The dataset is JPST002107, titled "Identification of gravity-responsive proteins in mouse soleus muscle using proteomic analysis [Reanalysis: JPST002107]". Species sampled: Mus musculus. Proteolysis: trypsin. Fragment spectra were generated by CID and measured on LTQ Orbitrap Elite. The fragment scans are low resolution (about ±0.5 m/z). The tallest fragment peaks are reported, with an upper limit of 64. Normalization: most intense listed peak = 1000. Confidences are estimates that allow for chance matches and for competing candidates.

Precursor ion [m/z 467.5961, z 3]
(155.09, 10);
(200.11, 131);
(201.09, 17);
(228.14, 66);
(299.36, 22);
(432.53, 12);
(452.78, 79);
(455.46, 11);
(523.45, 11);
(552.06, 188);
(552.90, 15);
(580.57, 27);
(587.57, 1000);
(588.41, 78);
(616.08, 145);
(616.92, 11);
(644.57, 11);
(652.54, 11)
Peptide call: [Carbamidomethyl]-GLAGVENVSELKK
Match probability: 35%
Other possibilities: other (65%)
Neutral mass: 1399.766 Da
Fragment ions:
(155.09, 10) <?>;
(200.11, 131) <a2>;
(201.09, 17) <?>;
(228.14, 66) <b2>;
(299.36, 22) <b3>;
(432.53, 12) <?>;
(452.78, 79) <?>;
(455.46, 11) <?>;
(523.45, 11) <?>;
(552.06, 188) <y10^2>;
(552.90, 15) <?>;
(580.57, 27) <?>;
(587.57, 1000) <y11^2>;
(588.41, 78) <?>;
(616.08, 145) <?>;
(616.92, 11) <?>;
(644.57, 11) <?>;
(652.54, 11) <?>